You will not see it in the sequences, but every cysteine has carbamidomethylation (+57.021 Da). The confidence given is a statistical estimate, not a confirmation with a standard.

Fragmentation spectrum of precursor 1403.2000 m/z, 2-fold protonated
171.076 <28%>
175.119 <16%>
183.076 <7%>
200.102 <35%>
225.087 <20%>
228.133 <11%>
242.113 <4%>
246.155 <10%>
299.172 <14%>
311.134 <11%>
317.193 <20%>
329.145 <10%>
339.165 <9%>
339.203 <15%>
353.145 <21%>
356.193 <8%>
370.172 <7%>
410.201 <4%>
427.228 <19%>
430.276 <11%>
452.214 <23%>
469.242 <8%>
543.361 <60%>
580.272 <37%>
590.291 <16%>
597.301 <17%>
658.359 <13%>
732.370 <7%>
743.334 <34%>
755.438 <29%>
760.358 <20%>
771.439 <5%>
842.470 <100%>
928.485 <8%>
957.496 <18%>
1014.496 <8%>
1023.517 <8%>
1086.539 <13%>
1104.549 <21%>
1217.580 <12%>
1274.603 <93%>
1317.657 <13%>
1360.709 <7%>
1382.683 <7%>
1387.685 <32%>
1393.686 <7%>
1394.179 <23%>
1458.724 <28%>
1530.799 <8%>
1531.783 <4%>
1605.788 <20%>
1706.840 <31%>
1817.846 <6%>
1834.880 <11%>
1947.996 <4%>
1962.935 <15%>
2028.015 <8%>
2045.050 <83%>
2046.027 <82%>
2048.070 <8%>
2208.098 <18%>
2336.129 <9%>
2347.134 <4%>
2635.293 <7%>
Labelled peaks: y1+ (175.119), y2+ (246.155), y3+ (317.193), y4+ (430.276), y5+ (543.361), y7+ (755.438), y8+ (842.470), y9+ (957.496), y10+ (1086.539), y11+ (1217.580), y12+ (1274.603), y13+ (1387.685), y14+ (1458.724), y15+ (1605.788), y16+ (1706.840), y17+ (1834.880), y18+ (1947.996), y19+ (2045.050), y20+ (2208.098), y20++ (1104.549), y24++ (1317.657), b13+ (1531.783), y19-NH3+ (2028.015), b2-H2O+ (225.087), b3-H2O+ (353.145), b4-H2O+ (452.214), b5-H2O+ (580.272), b6-H2O+ (743.334), precursor-H2O++ (1394.179), int. AQ (200.102), int. QV (228.133), int. AQV (299.172), int. PLQ (339.203), int. QVQ (356.193), int. AQVQ (427.228)
Interpretation: (+42.01)-EAQVQYPLQTFAIGMEDSPDLLAAR
Conf.: 90%
Modified residues: acetylation on the N-terminus | Monoisotopic mass: 2804.3691 Da | Taxon: Homo sapiens | Neutral mass: 2804.385 Da | Residues the ladder does not order: A2-Q5, P19-D20

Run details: Biological source: Homo sapiens. The protease here was trypsin. Fragmentation was done with HCD.